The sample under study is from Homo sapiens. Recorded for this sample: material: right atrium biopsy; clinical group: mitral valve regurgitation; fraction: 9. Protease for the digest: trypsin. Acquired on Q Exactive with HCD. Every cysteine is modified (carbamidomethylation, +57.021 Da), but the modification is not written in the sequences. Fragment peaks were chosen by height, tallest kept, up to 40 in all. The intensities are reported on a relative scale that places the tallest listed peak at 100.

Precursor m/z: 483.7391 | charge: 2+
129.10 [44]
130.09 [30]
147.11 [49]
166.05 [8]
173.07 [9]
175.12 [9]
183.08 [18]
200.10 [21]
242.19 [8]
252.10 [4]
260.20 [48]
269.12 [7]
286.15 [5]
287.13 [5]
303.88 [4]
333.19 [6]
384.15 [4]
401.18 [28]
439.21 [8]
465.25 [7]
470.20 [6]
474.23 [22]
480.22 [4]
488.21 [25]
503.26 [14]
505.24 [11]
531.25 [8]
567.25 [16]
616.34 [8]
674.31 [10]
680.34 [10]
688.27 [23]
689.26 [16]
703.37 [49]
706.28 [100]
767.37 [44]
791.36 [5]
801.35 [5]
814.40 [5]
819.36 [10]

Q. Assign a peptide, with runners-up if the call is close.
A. AQSLSM[Oxidation]GTR
P(correct): 99%
Lower-ranked matches: none

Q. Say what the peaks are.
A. 703.37 [y7-CH4SO], 767.37 [y7], 200.10 [b2], 183.08 [b2-NH3], 567.25 [y5], 503.26 [y5-CH4SO], 680.34 [y6], 175.12 [y1], 616.34 [y6-CH4SO], 439.21 [y8-H2O++], 269.12 [b3-H2O], 333.19 [y3], 287.13 [b3], 480.22 [y4]

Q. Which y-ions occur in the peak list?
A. y1, y3, y4, y5, y6 and y7.